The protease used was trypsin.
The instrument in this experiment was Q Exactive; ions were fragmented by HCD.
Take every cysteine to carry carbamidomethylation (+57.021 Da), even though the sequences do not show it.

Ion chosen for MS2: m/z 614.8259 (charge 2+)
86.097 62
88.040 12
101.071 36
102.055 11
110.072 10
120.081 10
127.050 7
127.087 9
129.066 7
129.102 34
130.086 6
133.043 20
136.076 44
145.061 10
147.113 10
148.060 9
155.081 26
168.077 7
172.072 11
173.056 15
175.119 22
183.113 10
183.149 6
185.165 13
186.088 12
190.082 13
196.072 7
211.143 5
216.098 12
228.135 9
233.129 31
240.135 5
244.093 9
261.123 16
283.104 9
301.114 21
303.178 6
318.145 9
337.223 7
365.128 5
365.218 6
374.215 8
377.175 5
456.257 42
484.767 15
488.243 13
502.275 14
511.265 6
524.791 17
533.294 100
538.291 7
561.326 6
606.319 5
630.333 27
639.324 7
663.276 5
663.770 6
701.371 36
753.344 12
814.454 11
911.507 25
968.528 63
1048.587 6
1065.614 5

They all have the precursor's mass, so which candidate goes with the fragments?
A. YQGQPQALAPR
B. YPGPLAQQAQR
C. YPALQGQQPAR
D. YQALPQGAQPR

The peptide is YPGPLAQQAQR (B).

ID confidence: 0.99
Fragment annotation: 86.097 is imm. L/I; 101.071 is imm. Q; 127.087 is int(PG-CO); 136.076 is imm. Y; 155.081 is int(PG); 175.119 is y1; 183.149 is int(PL-CO); 211.143 is int(PL); 233.129 is a2; 261.123 is b2; 303.178 is y2; 318.145 is b3; 365.218 is int(PGPL); 374.215 is y3; 456.257 is y8²⁺; 484.767 is y9²⁺; 502.275 is y4; 533.294 is y10²⁺; 606.319 is prec-NH3²⁺; 630.333 is y5; 701.371 is y6; 814.454 is y7; 911.507 is y8; 968.528 is y9